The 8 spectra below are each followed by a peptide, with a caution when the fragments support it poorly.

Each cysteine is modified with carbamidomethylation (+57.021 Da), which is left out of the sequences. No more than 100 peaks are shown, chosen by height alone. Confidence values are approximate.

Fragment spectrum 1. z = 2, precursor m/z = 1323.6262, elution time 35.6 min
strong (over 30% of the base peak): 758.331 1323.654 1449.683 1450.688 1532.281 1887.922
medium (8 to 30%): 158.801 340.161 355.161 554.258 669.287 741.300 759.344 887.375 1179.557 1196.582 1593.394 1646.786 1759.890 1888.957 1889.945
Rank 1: LTNQPQPHFDEAAPVIEPEQQADA isolated at M+1 (prob. 0.60)
Neutral mass: 2645.238 Da (M+1 peak)
Fragment matches:
758.331,y7
887.375,y8
1196.582,y11
1449.683,b13
1887.922,b17
741.300,y7-NH3
1179.557,y11-NH3
340.161,NQP internal
355.161,PEQ internal
554.258,PEQQA internal
669.287,PEQQAD internal
1450.688,b13 isotope

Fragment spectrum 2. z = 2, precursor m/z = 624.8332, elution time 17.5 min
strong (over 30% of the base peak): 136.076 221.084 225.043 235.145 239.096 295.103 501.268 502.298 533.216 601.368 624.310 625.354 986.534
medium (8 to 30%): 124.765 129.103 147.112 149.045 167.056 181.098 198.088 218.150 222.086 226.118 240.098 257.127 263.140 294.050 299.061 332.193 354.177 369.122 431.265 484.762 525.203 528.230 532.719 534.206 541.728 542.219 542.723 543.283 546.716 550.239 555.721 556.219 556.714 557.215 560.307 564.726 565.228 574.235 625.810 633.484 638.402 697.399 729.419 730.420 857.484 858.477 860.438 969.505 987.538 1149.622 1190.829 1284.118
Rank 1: VYQQ[Deamidated]QVAVNAK (prob. 0.55); alternatively VYQQQ[Deamidated]VAVNAK (prob. 0.25); alternatively VYQ[Deamidated]QQVAVNAK (prob. 0.20)
Localization is not certain.
Neutral mass: 1247.652 Da
Fragment matches (best match):
147.112,y1
218.150,y2
332.193,y3
431.265,y4
502.298,y5
601.368,y6
729.419,y7
858.477,y8
986.534,y9
263.140,b2
129.103,y1-H2O
969.505,y9-NH3
235.145,a2
136.076,immonium Y
987.538,y9 isotope

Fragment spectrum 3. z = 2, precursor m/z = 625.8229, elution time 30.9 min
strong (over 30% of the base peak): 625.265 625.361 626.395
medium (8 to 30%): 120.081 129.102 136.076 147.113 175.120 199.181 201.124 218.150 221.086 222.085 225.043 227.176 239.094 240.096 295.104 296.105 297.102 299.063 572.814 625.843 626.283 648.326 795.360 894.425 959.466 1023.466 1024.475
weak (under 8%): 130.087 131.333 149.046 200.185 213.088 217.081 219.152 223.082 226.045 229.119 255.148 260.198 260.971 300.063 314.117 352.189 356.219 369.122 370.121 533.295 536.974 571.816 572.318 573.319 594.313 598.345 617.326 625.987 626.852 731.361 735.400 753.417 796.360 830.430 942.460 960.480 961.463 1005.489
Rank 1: LLEVM[Oxidation]DSLDAK isolated at M+1 (prob. 0.99)
Neutral mass: 1249.631 Da (M+1 peak)
Fragment matches:
147.113,y1
218.150,y2
533.295,y5
648.326,y6
795.360,y7
894.425,y8
1023.466,y9
227.176,b2
356.219,b3
129.102,y1-H2O
130.087,y1-NH3
201.124,y2-NH3
731.361,y7-CH4SO
830.430,y8-CH4SO
959.466,y9-CH4SO
199.181,a2
200.185,a2 isotope
796.360,y7 isotope
1024.475,y9 isotope

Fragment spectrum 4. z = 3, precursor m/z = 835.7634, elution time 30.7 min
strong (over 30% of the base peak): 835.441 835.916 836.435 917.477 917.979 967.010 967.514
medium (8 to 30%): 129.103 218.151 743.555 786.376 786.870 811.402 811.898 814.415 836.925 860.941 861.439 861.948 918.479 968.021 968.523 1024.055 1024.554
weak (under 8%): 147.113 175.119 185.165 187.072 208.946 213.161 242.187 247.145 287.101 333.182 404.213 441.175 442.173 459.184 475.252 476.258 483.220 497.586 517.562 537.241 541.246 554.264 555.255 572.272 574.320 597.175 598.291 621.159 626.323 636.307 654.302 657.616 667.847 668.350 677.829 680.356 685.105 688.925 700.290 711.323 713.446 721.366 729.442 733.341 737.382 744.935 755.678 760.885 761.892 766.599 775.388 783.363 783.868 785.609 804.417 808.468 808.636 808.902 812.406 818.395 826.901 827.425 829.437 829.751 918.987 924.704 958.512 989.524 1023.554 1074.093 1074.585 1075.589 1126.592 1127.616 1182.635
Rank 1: ADGNTLVIVTADHAHSSQIVAADAK isolated at M+1 (prob. 0.90)
Neutral mass: 2504.268 Da (M+1 peak)
Fragment matches:
147.113,y1
218.151,y2
333.182,y3
404.213,y4
475.252,y5
574.320,y6
989.524,y10
1126.592,y11
667.847,y13++
760.885,y15++
811.402,y16++
860.941,y17++
917.477,y18++
967.010,y19++
1023.554,y20++
1074.093,y21++
187.072,b2
459.184,b5
572.272,b6
129.103,y1-H2O
958.512,y19-NH3++
441.175,b5-H2O
554.264,b6-H2O
654.302,b7-NH3
829.437,precursor-H2O+++
829.751,precursor-NH3+++
185.165,LV-CO internal
213.161,LV internal
287.101,DGN internal
476.258,y5 isotope
668.350,y13++ isotope
811.898,y16++ isotope
812.406,y16++ 2nd isotope
861.439,y17++ isotope
917.979,y18++ isotope
918.479,y18++ 2nd isotope
918.987,y18++ 3rd isotope
967.514,y19++ isotope
968.021,y19++ 2nd isotope
968.523,y19++ 3rd isotope
1024.055,y20++ isotope
1024.554,y20++ 2nd isotope
1074.585,y21++ isotope

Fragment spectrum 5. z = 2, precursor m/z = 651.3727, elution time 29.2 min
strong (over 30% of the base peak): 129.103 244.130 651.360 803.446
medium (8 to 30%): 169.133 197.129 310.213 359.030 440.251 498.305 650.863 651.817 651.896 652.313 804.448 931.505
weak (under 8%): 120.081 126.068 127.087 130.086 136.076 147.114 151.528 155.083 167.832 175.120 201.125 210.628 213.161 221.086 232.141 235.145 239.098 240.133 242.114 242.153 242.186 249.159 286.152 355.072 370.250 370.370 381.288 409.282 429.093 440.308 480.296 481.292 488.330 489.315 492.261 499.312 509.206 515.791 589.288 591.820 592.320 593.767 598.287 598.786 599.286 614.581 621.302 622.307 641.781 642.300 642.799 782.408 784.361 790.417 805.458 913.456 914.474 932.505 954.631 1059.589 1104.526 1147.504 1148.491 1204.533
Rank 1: GALKQPVIFDGR isolated at M+1 (prob. 0.70)
Neutral mass: 1300.731 Da (M+1 peak)
Fragment matches:
175.120,y1
232.141,y2
803.446,y7
931.505,y8
1059.589,y9
242.153,b3
370.250,b4
498.305,b5
914.474,y8-NH3
480.296,b5-H2O
310.213,PVI internal
120.081,immonium F
499.312,b5 isotope
804.448,y7 isotope
805.458,y7 2nd isotope
932.505,y8 isotope

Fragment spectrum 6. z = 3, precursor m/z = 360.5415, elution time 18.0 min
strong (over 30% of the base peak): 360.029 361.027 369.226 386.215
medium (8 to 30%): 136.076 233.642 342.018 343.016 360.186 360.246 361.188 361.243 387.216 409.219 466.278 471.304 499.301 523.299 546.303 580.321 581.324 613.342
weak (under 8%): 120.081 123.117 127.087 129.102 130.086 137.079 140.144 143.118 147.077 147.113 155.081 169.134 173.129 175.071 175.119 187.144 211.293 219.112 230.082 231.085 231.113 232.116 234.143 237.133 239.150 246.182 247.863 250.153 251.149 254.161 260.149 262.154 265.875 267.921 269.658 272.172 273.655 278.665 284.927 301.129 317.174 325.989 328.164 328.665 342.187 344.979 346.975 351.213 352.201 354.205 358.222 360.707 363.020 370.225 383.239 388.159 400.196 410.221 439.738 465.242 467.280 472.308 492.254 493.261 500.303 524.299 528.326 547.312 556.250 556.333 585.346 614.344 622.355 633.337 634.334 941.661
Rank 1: RATGLGGPPRP isolated at M+1 (prob. 0.99)
Neutral mass: 1078.603 Da (M+1 peak)
Fragment matches:
272.172,y2
369.226,y3
466.278,y4
233.642,y4++
523.299,y5
262.154,y5++
580.321,y6
386.215,b4
499.301,b5
250.153,b5++
278.665,b6++
613.342,b7
254.161,y2-H2O
351.213,y3-H2O
352.201,y3-NH3
269.658,b6-H2O++
358.222,a4
471.304,a5
585.346,a7
354.205,precursor-H2O+++
127.087,GP-CO internal
155.081,GP internal
234.143,y4++ isotope
370.225,y3 isotope
387.216,b4 isotope
467.280,y4 isotope
472.308,a5 isotope
500.303,b5 isotope
524.299,y5 isotope
581.324,y6 isotope
614.344,b7 isotope

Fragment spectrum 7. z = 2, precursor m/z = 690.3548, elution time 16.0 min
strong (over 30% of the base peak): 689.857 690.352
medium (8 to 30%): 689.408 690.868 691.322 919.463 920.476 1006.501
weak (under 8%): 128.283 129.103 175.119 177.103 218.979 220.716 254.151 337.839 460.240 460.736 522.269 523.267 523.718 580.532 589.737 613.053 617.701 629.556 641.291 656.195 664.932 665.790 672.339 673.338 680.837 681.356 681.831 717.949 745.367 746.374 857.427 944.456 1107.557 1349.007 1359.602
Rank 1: GTLTSPGKDSPYR isolated at M+1 (prob. 0.99)
Neutral mass: 1378.695 Da (M+1 peak)
Fragment matches:
175.119,y1
522.269,y4
919.463,y8
1006.501,y9
1107.557,y10
460.240,b5
857.427,b9
944.456,b10
254.151,b3-H2O
680.837,precursor-H2O++

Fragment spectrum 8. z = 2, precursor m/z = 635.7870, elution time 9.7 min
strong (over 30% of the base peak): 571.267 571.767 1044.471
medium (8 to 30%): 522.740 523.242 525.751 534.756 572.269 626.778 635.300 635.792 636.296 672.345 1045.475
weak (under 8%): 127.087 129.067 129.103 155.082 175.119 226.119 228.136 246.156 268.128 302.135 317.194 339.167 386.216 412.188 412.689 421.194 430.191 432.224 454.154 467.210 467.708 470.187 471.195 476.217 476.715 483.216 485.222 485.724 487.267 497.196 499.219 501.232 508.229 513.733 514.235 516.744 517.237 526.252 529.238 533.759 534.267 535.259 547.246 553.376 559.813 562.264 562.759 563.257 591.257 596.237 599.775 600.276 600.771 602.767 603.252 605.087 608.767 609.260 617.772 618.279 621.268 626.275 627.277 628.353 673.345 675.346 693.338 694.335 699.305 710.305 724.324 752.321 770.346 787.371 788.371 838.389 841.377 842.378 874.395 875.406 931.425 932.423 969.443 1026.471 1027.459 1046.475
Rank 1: not identified
Neutral mass: 1269.559 Da

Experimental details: Digestion of the proteins employed trypsin. Note that the data were acquired on LTQ Orbitrap Elite with HCD fragmentation.